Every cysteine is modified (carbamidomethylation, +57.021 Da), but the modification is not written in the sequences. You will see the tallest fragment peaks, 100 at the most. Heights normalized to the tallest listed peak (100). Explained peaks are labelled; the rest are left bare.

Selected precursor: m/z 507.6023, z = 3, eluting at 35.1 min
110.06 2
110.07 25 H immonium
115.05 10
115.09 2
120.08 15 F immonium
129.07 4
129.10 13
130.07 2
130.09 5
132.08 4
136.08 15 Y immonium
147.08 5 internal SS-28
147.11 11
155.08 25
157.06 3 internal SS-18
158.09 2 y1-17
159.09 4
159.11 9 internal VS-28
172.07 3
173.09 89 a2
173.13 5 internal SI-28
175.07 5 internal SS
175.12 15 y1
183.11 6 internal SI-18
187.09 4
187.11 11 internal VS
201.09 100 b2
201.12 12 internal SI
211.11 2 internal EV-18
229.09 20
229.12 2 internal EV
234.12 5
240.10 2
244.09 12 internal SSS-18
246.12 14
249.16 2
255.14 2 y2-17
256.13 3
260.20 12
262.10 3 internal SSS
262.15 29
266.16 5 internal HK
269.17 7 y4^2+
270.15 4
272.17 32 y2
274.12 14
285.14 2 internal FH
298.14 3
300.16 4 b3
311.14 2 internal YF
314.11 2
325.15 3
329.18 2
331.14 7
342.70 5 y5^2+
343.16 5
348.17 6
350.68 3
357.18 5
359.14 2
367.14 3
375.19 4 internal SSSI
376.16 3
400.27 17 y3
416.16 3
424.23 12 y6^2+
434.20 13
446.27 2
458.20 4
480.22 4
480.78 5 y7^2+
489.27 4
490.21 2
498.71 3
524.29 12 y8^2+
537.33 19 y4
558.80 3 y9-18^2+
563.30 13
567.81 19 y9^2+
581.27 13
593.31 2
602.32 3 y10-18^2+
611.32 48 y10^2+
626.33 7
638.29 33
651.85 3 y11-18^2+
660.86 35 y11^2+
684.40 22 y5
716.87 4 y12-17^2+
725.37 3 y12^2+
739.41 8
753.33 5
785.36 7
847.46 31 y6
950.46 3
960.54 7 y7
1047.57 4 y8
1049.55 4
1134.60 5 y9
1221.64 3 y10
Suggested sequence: AEVSSSIYFHKPR
Confidence: near certain
Calculated monoisotopic mass: 1519.7783 Da
Precursor error: +4.4 ppm
Explained intensity: 64%
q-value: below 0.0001
Protein match: G-protein coupled receptor 37-like 1 (Gpr37l1, Q99JG2)
Location: 457-469
Protein's organism: Mus musculus
Order taken from the database: none
Probably co-isolated: GGNFGFGDSR, charge 2, m/z 507.23; its peaks: b2 115.05, b3 229.09, y2 262.15, b4 376.16, y4 434.20, y5 581.27, y6 638.29, y7 785.36

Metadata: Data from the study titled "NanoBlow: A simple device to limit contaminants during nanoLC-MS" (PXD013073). The biological material was derived from Mus musculus. Experimental condition: material: brain tryptic digest; dose: 100 ng peptide injected. Digestion was done with trypsin. MS instrument: Q Exactive | fragmentation: HCD.